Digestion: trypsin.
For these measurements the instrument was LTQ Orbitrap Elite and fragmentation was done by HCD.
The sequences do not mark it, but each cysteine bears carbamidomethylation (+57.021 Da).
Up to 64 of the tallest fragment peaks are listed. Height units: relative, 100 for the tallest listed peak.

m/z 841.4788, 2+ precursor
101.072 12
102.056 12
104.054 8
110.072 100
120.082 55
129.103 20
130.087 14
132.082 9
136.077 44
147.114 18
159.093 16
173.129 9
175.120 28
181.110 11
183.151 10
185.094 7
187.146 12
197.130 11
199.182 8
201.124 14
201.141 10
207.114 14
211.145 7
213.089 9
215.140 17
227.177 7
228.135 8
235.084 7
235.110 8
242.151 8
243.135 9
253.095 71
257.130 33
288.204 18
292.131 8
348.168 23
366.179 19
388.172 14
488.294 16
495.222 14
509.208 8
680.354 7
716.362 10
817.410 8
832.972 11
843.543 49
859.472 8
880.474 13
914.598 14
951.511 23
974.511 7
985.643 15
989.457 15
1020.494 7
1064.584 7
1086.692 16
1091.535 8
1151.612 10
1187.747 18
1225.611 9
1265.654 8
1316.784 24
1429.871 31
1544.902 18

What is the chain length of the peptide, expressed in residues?
Number of residues: 15.

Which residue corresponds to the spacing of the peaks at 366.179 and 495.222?
The match is glutamate (E): gap 129.043, residue mass 129.043.

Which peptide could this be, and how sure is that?
HDIETTASVITLLLR (near certain, 99%)

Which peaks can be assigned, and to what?
imm E 102.06, imm H 110.07, y1 175.12, b2-H2O 235.08, b2 253.10, y2 288.20, b3-H2O 348.17, b3 366.18, b4 495.22, prec-NH3²⁺ 832.97, y8 914.60, y9 985.64, y10 1086.69, y11 1187.75, y12 1316.78, y13 1429.87, y14 1544.90